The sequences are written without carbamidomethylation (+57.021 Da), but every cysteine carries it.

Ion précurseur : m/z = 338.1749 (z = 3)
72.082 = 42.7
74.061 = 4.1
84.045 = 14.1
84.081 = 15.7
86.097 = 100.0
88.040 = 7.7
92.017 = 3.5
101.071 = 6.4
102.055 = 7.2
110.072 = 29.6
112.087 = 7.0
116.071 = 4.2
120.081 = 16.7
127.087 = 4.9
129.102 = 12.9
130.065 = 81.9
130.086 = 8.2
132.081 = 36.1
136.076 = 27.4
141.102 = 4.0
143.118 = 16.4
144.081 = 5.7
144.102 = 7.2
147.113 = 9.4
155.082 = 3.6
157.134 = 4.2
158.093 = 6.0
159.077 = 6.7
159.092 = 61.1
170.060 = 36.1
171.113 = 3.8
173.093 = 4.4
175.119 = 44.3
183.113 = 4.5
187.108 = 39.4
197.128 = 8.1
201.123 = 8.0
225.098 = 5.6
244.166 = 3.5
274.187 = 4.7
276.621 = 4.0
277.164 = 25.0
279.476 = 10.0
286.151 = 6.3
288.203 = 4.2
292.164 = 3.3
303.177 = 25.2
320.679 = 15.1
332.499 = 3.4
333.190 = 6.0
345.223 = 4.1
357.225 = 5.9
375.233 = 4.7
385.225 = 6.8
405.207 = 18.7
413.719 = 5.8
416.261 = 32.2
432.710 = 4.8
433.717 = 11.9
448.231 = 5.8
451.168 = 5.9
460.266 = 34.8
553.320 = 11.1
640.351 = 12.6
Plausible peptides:
  WWSHLQR, 99%
Mods: none
Precursor mass error: -1.0 ppm
Share of listed intensity explained: 44%
Bonds covered: 6 of 6
Assignments:
  86.097 L/I immonium
  159.092 W immonium
  175.119 y1
  416.261 y3
  110.072 H immonium
  303.177 y2
  277.164 y4++
  405.207 y6-NH3++
  320.679 y5++
  84.045 Q-NH3 immonium
  640.351 y5
  553.320 y4
  112.087 R-NH3 immonium
  101.071 Q immonium
  286.151 y2-NH3
  158.093 y1-NH3
  413.719 y6++
  225.098 internal-SH
  332.499 precursor-NH3+++

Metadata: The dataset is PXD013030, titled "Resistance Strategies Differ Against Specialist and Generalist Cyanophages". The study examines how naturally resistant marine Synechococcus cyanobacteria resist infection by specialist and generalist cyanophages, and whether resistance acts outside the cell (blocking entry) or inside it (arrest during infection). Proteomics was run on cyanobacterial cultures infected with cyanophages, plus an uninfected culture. Recorded for this sample: organism: Synechococcus; treatment: cyanophage infection. Digestion: trypsin. The measurements used Q Exactive as the mass spectrometer and HCD for fragmentation.